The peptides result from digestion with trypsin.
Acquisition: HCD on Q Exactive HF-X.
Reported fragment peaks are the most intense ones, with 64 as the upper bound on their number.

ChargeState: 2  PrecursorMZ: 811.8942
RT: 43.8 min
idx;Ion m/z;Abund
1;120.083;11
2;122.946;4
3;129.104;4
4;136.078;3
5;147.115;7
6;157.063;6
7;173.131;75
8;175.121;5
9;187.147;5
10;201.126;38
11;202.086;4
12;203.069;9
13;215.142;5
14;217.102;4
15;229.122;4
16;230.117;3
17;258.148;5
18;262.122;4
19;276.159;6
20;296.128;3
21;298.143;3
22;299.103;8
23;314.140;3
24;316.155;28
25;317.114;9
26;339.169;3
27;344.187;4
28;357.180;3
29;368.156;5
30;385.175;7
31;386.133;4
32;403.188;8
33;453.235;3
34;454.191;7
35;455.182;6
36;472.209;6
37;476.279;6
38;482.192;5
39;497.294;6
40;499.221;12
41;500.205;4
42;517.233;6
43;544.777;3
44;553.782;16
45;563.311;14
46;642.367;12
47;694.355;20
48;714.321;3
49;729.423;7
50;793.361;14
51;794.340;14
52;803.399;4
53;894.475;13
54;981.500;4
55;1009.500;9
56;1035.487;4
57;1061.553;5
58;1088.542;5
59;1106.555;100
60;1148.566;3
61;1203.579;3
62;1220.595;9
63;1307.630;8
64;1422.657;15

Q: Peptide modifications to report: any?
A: None.

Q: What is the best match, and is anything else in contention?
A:
  SIDSNPDTVMSTVEK, 0.99

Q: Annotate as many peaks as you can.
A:
- 1106.555: y10
- 173.131: a2
- 201.126: b2
- 316.155: b3
- 694.355: y6
- 553.782: y10^2
- 1422.657: y13
- 563.311: y5
- 894.475: y8
- 499.221: b5-H2O
- 1220.595: y11
- 203.069: int DS
- 317.114: int DSN
- 1009.500: y9
- 299.103: int DSN-H2O
- 403.188: b4
- 1307.630: y12
- 147.115: y1
- 385.175: b4-H2O
- 276.159: y2
- 517.233: b5
- 476.279: y4
- 258.148: y2-H2O
- 1088.542: y10-H2O
- 500.205: b5-NH3
- 202.086: int SN
- 129.104: y1-H2O
- 229.122: int ID
- 298.143: b3-H2O
- 544.777: y10-H2O^2
- 314.140: int PDT
- 296.128: int PDT-H2O
- 1203.579: y11-NH3

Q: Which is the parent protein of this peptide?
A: Glycoside hydrolase family 1 protein (RAK27_07755, A0AAW9JTG2, Carnobacterium maltaromaticum), residues 244 to 258.